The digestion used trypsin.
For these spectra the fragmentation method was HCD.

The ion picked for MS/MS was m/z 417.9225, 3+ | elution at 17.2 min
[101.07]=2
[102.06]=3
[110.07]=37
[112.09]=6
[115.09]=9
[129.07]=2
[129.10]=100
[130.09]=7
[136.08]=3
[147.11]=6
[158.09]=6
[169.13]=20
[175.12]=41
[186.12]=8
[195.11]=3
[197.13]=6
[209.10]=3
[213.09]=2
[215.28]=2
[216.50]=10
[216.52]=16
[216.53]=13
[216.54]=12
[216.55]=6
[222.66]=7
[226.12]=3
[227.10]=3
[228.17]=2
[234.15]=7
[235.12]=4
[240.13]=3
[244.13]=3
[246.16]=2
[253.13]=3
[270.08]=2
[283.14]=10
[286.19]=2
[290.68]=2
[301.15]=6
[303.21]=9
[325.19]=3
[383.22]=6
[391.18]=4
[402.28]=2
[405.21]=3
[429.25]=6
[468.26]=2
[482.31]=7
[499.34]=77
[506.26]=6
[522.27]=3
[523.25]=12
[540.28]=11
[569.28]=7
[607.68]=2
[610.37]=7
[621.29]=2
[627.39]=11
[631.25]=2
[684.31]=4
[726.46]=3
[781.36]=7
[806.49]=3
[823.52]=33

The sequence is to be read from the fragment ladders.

A precursor at m/z 417.9225 with charge 3+ means a neutral mass of 1250.746 Da.

Series: y; read from: C-terminus; start: water plus a proton (19.018):
y1 175.12: +156.10 = R
y2 303.21: +128.09 = K
y3 402.28: +99.07 = V
y4 499.34: +97.06 = P
y5 627.39: +128.05 = Q
y6 726.46: +99.07 = V
y7 823.52: +97.06 = P
How far from the last y ion to MH+? 428.23 = a stretch of undetermined residues

b series, read from the N-terminus, beginning at a proton (1.007):
b2 244.13: +243.12 = a gap that may be D + K, or R + S (this step gives no order)
b3 301.15: +57.02 = G
b4 429.25: +128.10 = K

Sequence with mass gaps: <gap 243.12>GKPVQPVKR.

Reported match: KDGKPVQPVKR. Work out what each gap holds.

243.12 Da is KD, whose residues add up to 243.122.
The whole peptide comes to 1250.746 Da, against 1250.746 measured.

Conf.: 0.99
What each peak is: y1 +R (175.12), y2 +K (303.21), y3 +V (402.28), y4 +P (499.34), y5 +Q (627.39), y6 +V (726.46), y7 +P (823.52), b2 +KD (244.13), b3 +G (301.15), b4 +K (429.25), y1-NH3 (158.09), y2-NH3 (286.19), y4-NH3 (482.31), y5-NH3 (610.37), y7-NH3 (806.49), b2-H2O (226.12), b2-NH3 (227.10), b3-H2O (283.14), PVQ internal (325.19), imm Q (101.07), imm R-NH3 (112.09)